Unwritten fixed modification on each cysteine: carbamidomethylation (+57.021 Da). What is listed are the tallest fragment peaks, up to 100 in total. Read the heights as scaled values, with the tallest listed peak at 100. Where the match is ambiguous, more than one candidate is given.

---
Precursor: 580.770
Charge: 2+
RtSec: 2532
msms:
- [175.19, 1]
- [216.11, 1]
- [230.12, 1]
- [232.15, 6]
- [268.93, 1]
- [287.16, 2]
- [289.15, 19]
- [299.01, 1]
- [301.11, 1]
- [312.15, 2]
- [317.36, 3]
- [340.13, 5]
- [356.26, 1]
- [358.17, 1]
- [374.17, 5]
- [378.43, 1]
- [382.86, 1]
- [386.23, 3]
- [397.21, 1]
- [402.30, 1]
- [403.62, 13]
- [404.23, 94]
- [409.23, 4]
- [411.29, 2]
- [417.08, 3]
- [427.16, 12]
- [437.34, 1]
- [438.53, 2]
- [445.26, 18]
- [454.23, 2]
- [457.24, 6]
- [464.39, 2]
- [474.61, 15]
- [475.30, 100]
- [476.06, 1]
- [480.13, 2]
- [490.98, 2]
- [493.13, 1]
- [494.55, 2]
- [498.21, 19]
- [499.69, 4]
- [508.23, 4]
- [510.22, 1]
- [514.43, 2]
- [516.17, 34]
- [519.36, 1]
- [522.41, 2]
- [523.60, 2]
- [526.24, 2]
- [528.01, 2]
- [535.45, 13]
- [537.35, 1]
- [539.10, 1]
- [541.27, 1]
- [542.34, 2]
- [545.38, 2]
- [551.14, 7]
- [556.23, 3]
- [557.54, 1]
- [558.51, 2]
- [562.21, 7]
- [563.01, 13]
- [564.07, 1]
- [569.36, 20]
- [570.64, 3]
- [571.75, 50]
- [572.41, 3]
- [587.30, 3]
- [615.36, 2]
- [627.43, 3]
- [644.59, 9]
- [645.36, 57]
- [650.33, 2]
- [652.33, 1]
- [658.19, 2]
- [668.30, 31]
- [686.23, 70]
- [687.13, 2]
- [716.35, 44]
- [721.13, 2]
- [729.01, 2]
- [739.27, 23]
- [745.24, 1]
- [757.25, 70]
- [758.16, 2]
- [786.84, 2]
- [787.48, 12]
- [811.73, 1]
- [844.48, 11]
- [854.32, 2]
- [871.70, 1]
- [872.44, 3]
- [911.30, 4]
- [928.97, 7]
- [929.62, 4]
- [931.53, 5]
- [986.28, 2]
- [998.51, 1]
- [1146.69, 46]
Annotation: y(2) = 232.15, y(3) = 289.15, y(4) = 404.23, y(5) = 475.30, y(7) = 645.36, y(8) = 716.35, y(9) = 787.48, y(10) = 844.48, y(11) = 931.53, b(5) = 374.17, b(6) = 445.26, b(7) = 516.17, b(8) = 587.30, b(9) = 686.23, b(10) = 757.25, b(11) = 872.44, b(13) = 986.28, y(4)-H2O = 386.23, y(6)-H2O = 556.23, b(6)-H2O = 427.16, b(7)-H2O = 498.21, b(8)-H2O = 569.36, b(9)-H2O = 668.30, b(10)-H2O = 739.27, b(11)-H2O = 854.32, b(12)-H2O = 911.30, a(6) = 417.08, p-H2O^2 = 571.75, b(9) M+1 = 687.13, b(10) M+1 = 758.16
Potential peptides:
* GGDSGAAAVAN[Deamidated]GGR [0.99]
Modified residues: deamidation on N11
Molecular formula: C44H73N17O20
Intensity explained: 75%
Backbone bonds with an ion: 11 of 13
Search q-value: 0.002
Protein match: Major ampullate spidroin 3B variant 2 (MaSp3B2, A0A8X7BMF5)
Protein positions: 246-259
Precursor neutral mass: 1159.525 Da
Stretches of unproven order: G1-D3

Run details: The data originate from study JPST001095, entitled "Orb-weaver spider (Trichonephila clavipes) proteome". The sample derives from Trichonephila clavipes. Sample conditions: material: dragline silk. Digestion: trypsin. Data acquired on LTQ Orbitrap. Fragment masses are of low resolution, good to about 0.5 m/z.